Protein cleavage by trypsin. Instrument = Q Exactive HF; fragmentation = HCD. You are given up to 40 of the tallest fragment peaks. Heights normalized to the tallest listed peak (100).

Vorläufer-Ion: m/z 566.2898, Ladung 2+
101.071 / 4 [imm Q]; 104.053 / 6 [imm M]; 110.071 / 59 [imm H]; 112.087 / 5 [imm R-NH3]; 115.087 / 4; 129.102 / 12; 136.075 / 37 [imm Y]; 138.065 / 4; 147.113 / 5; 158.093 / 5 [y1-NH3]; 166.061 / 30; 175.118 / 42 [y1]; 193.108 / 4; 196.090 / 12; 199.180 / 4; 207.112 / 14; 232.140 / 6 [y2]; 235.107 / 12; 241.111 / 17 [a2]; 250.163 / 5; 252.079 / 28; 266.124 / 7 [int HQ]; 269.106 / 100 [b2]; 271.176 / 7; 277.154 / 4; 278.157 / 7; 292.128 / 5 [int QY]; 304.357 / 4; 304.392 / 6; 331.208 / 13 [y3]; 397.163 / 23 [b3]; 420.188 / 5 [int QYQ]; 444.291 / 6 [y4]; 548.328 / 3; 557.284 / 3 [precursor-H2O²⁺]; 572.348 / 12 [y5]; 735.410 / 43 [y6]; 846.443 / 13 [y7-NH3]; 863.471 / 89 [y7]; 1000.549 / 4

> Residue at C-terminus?
R = arginine.

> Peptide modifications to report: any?
None.

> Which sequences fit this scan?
{"MHQYQIVGR": "99%"}